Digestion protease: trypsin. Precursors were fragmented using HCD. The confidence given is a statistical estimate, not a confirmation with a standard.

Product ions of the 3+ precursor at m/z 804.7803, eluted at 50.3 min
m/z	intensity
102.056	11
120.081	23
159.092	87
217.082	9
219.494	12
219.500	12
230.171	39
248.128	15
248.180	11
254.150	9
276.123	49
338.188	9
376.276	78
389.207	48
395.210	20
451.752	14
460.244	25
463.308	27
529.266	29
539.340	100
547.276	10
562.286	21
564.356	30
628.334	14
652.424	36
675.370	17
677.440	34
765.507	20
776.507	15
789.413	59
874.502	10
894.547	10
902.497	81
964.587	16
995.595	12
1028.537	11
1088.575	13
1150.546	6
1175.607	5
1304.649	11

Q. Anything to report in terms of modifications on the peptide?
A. Yes, list a TMT 6/10/11-plex tag on the N-terminus and a TMT 6/10/11-plex tag on K16.

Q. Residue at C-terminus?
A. Lysine, written K.

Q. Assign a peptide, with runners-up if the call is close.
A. (+229.16)-SMNINLWSEITELLYK(+229.16) 99%

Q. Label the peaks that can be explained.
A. imm. E = 102.056 | imm. W = 159.092 | int. SE = 217.082 | tag ion = 230.171 | y1 = 376.276 | y2 = 539.340 | b3 = 562.286 | y3 = 652.424 | b4 = 675.370 | y4 = 765.507 | b5 = 789.413 | a6 = 874.502 | y5 = 894.547 | b6 = 902.497 | y6 = 995.595 | b7 = 1088.575 | b8 = 1175.607 | b9 = 1304.649